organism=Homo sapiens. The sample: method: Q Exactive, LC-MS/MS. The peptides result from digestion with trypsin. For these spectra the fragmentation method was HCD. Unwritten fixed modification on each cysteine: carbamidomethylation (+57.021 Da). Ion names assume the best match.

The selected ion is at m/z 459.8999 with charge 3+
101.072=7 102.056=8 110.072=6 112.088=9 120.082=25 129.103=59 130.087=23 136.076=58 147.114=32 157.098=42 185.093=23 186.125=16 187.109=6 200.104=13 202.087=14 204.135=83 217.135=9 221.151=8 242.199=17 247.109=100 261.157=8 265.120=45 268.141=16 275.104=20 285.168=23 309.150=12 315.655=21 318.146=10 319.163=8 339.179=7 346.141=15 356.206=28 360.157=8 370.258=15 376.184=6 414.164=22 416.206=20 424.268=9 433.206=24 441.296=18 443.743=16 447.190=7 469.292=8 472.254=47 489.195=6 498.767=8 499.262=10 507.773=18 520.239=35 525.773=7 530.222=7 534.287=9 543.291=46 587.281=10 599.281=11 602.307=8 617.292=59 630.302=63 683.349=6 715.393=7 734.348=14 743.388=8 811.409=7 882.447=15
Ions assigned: y1 = 147.114; y2 = 204.135; y3 = 319.163; y4 = 376.184; y5 = 433.206; y6 = 520.239; y7 = 617.292; y7^2 = 309.150; y9^2 = 443.743; y10^2 = 507.773; y11^2 = 543.291; y1-H2O = 129.103; y1-NH3 = 130.087; y2-H2O = 186.125; y2-NH3 = 187.109; y7-H2O = 599.281; y10-H2O^2 = 498.767; y10-NH3^2 = 499.262; y11-H2O^2 = 534.287; b2-H2O = 275.104; b3-H2O = 346.141; b5-H2O = 630.302; b5-H2O^2 = 315.655; b6-H2O = 743.388; a1 = 102.056; a2 = 265.120; AQ internal = 200.104; QR internal = 285.168; AQR internal = 356.206; PSGGD internal = 414.164; AQRI internal = 469.292; Imm-Q = 101.072; Imm-R-NH3 = 112.088; Imm-Y = 136.076
Rank 1: EYAQRIPSGGDGK
Estimated probability: 99%
Calculated monoisotopic mass: 1376.6684 Da
Intensity explained: 63%
Backbone bonds with an ion: 10 of 12
Protein match: Integrin alpha-1 (ITGA1, P56199)
Position in protein: 616-628
Species: Homo sapiens
Order not shown by the fragments: E1-Y2, R5-I6
Further peaks fit a co-eluting peptide: SPFDPNNK, charge 2, m/z 459.72; its peaks: b2 = 185.093; y2 = 261.157; b4 = 447.190; y4 = 472.254; y5 = 587.281; y6 = 734.348